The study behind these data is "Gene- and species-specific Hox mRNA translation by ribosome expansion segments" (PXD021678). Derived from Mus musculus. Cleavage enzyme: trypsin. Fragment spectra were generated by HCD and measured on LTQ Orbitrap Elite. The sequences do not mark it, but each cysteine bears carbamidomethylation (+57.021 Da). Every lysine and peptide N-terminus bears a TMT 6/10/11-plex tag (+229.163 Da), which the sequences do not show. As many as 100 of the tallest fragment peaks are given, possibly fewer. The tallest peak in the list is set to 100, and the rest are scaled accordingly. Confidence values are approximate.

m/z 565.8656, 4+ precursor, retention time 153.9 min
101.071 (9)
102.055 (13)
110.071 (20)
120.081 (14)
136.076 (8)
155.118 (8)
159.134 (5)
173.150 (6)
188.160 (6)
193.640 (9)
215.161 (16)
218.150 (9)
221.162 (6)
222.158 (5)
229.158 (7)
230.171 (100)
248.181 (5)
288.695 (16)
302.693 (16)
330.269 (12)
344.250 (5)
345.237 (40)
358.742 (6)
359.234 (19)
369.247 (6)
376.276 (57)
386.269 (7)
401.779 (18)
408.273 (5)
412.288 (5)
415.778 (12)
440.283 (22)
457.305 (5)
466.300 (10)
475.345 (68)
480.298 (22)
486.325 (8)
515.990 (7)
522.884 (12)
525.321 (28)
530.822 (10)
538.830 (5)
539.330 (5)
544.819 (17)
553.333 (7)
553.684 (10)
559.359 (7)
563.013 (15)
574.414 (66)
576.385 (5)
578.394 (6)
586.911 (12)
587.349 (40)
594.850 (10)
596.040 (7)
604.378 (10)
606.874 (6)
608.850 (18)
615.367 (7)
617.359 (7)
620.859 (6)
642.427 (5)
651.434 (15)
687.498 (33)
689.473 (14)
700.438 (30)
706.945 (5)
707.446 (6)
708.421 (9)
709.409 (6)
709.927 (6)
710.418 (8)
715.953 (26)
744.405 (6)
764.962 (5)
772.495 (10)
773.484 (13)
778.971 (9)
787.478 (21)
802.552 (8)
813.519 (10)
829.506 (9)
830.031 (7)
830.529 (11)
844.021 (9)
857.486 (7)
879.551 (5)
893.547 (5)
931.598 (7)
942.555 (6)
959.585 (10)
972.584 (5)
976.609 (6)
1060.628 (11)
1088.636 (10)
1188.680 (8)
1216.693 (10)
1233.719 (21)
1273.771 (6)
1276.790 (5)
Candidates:
- RAFLIEEQKIVVK, 99%
Mods: only the fixed ones
Calculated monoisotopic mass: 2259.4287 Da
Matched intensity: 65%
Backbone bonds with an ion: 12 of 12
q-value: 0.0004
Measured neutral mass: 2259.433 Da
Identified fragments:
- 101.071: immonium Q
- 102.055: immonium E
- 120.081: immonium F
- 193.640: b1^2+
- 229.158: b2^2+
- 230.171: intact tag
- 302.693: b3^2+
- 344.250: y4^2+
- 359.234: b4^2+
- 376.276: y1
- 386.269: b1
- 415.778: b5^2+
- 440.283: b2-17
- 457.305: b2
- 475.345: y2
- 480.298: b6^2+
- 486.325: int. QK
- 522.884: y5^2+
- 525.321: b9^3+
- 544.819: b7^2+
- 563.013: b10^3+
- 574.414: y3
- 576.385: a3
- 578.394: y6-17^2+
- 586.911: y6^2+
- 587.349: b3-17
- 596.040: b11^3+
- 604.378: b3
- 608.850: b8^2+
- 615.367: int. EQK
- 642.427: y7-18^2+
- 651.434: y7^2+
- 687.498: y4
- 700.438: b4-17
- 706.945: y8-18^2+
- 707.446: y8-17^2+
- 715.953: y8^2+
- 772.495: y9^2+
- 778.971: b9-17^2+
- 787.478: b9^2+
- 813.519: b5-17
- 844.021: b10^2+
- 893.547: b11^2+
- 931.598: a6
- 942.555: b6-17
- 959.585: b6
- 1088.636: b7
- 1216.693: b8